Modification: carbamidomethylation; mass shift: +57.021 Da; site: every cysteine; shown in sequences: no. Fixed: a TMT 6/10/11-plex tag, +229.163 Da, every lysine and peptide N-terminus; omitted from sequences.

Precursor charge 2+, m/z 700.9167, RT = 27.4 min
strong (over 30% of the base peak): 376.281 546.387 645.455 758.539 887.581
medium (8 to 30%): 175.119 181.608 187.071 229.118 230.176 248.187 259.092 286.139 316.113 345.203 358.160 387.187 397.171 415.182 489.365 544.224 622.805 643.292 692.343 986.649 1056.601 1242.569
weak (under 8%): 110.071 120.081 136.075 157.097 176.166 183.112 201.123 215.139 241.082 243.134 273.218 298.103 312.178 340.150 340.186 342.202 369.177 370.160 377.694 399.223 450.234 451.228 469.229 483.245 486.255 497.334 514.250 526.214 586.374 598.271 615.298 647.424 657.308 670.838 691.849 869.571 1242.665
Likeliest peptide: no peptide assigned

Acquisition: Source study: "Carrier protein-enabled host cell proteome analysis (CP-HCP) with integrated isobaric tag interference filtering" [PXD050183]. The analysed material came from Escherichia coli. Sample conditions: strain: DH5-alpha; material: cell lysate digest; medium: LB broth. Peptides were generated by digestion with trypsin. Fragmentation by HCD; spectra measured on Orbitrap Fusion.